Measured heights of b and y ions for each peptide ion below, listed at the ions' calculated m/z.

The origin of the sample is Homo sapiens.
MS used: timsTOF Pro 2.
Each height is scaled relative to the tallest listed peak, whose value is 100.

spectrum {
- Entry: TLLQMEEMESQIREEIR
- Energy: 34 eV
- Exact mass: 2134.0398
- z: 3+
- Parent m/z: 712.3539
> ion at 215.139, 15 [b2]
> ion at 288.203, 55 [y2]
> ion at 328.223, 47 [b3]
> ion at 417.246, 20 [y3]
> ion at 456.282, 18 [b4]
> ion at 472.270, 34 [y7 2+]
> ion at 515.786, 51 [y8 2+]
> ion at 580.307, 51 [y9 2+]
> ion at 645.827, 15 [y10 2+]
> ion at 710.348, 20 [y11 2+]
> ion at 774.870, 56 [y12 2+]
> ion at 840.390, 100 [y13 2+]
> ion at 845.407, 21 [b7]
> ion at 904.419, 65 [y14 2+]
> ion at 960.961, 62 [y15 2+]
}

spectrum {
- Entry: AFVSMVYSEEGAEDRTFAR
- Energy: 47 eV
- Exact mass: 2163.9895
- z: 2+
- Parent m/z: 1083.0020
> ion at 536.254, 56 [b5]
> ion at 650.373, 100 [y5]
> ion at 798.385, 100 [b7]
> ion at 1143.503, 88 [b10]
> ion at 1151.544, 81 [y10]
> ion at 1200.524, 23 [b11]
> ion at 1367.619, 56 [y12]
}

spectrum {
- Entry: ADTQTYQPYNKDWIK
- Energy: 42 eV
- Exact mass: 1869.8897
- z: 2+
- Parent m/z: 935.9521
> ion at 416.178, 63 [b4]
> ion at 446.276, 24 [y3]
> ion at 517.225, 59 [b5]
> ion at 561.303, 54 [y4]
> ion at 680.289, 27 [b6]
> ion at 689.398, 73 [y5]
> ion at 1063.557, 100 [y8]
> ion at 1354.679, 24 [y10]
}